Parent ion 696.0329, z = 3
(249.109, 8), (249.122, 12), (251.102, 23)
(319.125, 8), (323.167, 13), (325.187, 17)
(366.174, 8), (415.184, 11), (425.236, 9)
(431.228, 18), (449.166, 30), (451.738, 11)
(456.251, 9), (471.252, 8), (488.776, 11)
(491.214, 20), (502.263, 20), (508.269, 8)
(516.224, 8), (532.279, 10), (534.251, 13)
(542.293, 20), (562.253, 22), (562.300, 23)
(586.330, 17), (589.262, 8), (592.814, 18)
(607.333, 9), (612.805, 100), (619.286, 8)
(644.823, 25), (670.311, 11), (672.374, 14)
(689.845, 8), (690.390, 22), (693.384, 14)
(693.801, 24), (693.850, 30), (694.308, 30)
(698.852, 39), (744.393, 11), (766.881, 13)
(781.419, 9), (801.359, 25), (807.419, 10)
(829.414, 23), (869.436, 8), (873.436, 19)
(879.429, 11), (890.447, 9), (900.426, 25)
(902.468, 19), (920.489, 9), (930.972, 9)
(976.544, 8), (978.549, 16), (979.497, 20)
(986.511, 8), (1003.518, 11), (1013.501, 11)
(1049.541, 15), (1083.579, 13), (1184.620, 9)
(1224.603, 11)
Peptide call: KPVEVHPDTPLEVHFWR, probability 0.99
Modifications: none
Chemical formula: C98H144N26O25
Monoisotopic mass: 2085.0796 Da
Precursor error: -1.3 ppm
Bonds covered: 10 of 16
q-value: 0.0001
Neutral mass: 2085.077 Da
Peak assignments: 698.852 = y11 2+, 562.300 = int(PVEVH), 690.390 = b6, 542.293 = y8 2+, 979.497 = y16 2+, 502.263 = b9 2+, 902.468 = b8, 873.436 = y6, 592.814 = y9 2+, 672.374 = b6-H2O, 323.167 = y4 2+, 1083.579 = y8, 744.393 = y5, 1003.518 = b9, 451.738 = b8 2+, 425.236 = int(PVEV), 930.972 = y15 2+, 607.333 = b11 2+, 1184.620 = y9, 986.511 = y7, 689.845 = y11-H2O 2+, 366.174 = int(EVH), 508.269 = y3

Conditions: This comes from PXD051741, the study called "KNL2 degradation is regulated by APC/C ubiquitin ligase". This one is from Arabidopsis thaliana. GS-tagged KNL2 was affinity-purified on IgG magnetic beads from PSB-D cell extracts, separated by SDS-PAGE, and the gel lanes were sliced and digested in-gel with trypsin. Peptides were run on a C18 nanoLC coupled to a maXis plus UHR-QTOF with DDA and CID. Experimental condition: extract: IgG bead affinity purification, in-gel tryptic digest. enzyme=trypsin. Acquisition instrument: maXis.